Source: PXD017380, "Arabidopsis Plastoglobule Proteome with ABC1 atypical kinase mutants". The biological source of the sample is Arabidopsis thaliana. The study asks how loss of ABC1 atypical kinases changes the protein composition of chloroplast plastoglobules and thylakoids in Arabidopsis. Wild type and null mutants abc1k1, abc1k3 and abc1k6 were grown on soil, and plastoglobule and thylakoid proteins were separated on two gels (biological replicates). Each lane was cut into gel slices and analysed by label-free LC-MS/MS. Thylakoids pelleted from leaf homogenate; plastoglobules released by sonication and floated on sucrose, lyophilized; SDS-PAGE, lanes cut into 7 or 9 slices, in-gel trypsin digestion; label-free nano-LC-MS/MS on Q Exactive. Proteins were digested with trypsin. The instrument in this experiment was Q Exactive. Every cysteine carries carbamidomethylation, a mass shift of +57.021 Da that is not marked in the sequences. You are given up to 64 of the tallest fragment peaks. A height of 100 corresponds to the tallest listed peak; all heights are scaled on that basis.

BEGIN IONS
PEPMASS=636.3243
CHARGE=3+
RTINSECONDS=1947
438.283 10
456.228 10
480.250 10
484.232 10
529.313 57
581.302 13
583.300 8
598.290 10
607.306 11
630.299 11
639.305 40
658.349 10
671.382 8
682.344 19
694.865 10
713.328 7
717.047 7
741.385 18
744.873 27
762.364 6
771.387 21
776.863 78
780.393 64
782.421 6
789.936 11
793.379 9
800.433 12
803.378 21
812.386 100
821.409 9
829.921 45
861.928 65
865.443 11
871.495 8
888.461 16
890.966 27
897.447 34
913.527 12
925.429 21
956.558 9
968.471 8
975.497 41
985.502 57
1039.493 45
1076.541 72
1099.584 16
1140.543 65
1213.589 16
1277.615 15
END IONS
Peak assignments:
m/z 529.313: y5
m/z 607.306: y11-CH4SO++
m/z 630.299: y11-H2O++
m/z 639.305: y11++
m/z 658.349: y6
m/z 744.873: y14-CH4SO++
m/z 776.863: y14++
m/z 780.393: y15-CH4SO++
m/z 803.378: y15-H2O++
m/z 812.386: y15++
m/z 829.921: y16-CH4SO++
m/z 861.928: y16++
m/z 865.443: y17-CH4SO++
m/z 888.461: y8-CH4SO
m/z 897.447: y17++
m/z 975.497: y9-CH4SO
m/z 1039.493: y9
m/z 1076.541: y10-CH4SO
m/z 1140.543: y10
m/z 1277.615: y11
Peptide matches:
1. LAVAGAFHTSFM[Oxidation]EPAVSR | firm
Chemical formula: C85H131N23O25S; Calculated mass: 1905.9407 Da; Intensity explained: 68%; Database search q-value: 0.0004; Order not shown by the fragments: G5-F7, S10-M12, P14-R18
Probably mixed in: GASDLRVTLADQTTFDAK (3+, m/z 637.00): y4 480.250, y6 682.344, b8 800.433, y8 925.429, b11 1099.584